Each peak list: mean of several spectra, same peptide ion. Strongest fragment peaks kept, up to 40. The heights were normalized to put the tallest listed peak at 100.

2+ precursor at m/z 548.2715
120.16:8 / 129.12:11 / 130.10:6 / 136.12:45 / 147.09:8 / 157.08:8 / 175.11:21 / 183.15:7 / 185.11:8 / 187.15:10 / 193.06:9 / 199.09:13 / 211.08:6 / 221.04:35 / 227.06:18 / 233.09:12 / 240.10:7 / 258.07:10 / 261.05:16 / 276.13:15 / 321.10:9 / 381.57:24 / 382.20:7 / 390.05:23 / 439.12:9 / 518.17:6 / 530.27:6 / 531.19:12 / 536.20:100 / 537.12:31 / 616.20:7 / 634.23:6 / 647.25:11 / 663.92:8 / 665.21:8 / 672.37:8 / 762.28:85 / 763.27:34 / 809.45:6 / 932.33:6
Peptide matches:
1. YGIPEPYEK, 0.99
Elemental formula: C52H74N10O16 | Monoisotopic mass: 1094.5284 Da | Share of listed intensity explained: 58%
Ion assignments:
129.12,y1-H2O
147.09,y1
193.06,a2
221.04,b2
258.07,y2-H2O
276.13,y2
381.57,y6^2
439.12,y3
518.17,y4-H2O
536.20,y4
537.12,y4 iso1
647.25,y5-H2O
665.21,y5
762.28,y6
763.27,y6 iso1

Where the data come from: The sample was obtained from Zea mays. Fragmentation: HCD. The fragment scans are low resolution (about ±0.5 m/z).